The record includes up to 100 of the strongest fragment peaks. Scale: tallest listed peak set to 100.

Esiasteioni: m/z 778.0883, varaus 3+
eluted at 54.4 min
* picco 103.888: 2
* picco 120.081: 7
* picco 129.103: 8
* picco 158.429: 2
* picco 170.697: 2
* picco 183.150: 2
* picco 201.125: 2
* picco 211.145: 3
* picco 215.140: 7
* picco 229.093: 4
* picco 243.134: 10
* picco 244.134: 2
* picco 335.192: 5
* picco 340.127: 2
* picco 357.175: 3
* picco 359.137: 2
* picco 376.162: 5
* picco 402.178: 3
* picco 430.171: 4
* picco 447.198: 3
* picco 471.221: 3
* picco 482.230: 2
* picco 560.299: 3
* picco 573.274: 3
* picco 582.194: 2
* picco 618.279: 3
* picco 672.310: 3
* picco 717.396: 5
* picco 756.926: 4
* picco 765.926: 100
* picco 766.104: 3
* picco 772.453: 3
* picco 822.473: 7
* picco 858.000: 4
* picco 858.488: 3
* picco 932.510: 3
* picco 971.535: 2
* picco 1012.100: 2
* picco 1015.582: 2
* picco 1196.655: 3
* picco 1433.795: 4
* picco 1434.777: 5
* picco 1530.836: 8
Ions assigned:
- y3 +TSK, 335.19
- y12, 1433.80
- y12++, 717.40
- y13 +P, 1530.84
- y13++, 765.93
- y14++ +L, 822.47
- y15++ +A, 858.00
- b2 +IE, 243.13
- b3 +N, 357.18
- b4 +N, 471.22
- b5 +F, 618.28
- y1-H2O, 129.10
- y13-H2O++, 756.93
- b6-NH3, 672.31
- a2, 215.14
- internal LP-CO, 183.15
- internal LP, 211.15
- internal NN, 229.09
- internal NNF, 376.16
- internal NNFA, 447.20
- imm. F, 120.08
Top hit: IENNFALPPIEEFEKLITSK - 90%
Modifications: none; Elemental formula: C108H170N24O33; Error: +2.9 ppm; Share of listed intensity explained: 78%; Bonds covered: 8 of 19; Species: Cellulophaga lytica; Residues whose order the peaks leave open: I1-E2, P9-I17, T18-K20

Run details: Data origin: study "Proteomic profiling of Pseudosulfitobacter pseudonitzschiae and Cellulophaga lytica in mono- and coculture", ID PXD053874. Species in the dataset: Cellulophaga lytica and Pseudosulfitobacter pseudonitzschiae. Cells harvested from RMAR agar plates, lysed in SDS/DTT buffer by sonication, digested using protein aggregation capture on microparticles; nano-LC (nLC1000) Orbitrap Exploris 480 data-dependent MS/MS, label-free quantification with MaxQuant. Sample conditions: material: cells from agar colonies; medium: RMAR agar (1.2% agar). The digesting enzyme was trypsin. The instrument in this experiment was Orbitrap Exploris 480; ions were fragmented by HCD.